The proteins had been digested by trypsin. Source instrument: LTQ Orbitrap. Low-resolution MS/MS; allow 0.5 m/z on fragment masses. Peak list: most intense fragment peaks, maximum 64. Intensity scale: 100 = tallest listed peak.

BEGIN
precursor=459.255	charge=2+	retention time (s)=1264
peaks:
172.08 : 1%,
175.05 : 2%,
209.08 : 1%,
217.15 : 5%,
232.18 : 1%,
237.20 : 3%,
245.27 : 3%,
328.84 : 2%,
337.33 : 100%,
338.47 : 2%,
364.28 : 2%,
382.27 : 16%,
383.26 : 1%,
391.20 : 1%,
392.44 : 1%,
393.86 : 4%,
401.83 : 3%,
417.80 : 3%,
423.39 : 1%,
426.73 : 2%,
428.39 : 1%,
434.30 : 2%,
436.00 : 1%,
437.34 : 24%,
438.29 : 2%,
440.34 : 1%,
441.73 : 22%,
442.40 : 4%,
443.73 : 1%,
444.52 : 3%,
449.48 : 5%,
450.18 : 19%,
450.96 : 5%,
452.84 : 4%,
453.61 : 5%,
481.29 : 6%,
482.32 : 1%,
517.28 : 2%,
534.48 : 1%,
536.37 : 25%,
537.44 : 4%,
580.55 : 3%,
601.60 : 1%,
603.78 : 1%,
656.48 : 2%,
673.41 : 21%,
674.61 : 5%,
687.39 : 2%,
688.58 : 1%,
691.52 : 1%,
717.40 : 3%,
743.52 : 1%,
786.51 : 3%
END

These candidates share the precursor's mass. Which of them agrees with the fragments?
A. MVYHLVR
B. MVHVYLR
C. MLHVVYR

Result: C, MLHVVYR. Counting the matched b and y ions gives 5 for A, 6 for B and 13 for C.

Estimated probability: 99%
Peak identities: 437.34 = y3 +VYR; 536.37 = y4 +V; 673.41 = y5 +H; 337.33 = y5(2+); 786.51 = y6 +L; 393.86 = y6(2+); 245.27 = b2 +ML; 382.27 = b3 +H; 481.29 = b4 +V; 656.48 = y5-NH3; 364.28 = b3-H2O; 217.15 = a2; 450.18 = precursor-H2O(2+); 383.26 = b3 iso1; 438.29 = y3 iso1; 482.32 = b4 iso1; 537.44 = y4 iso1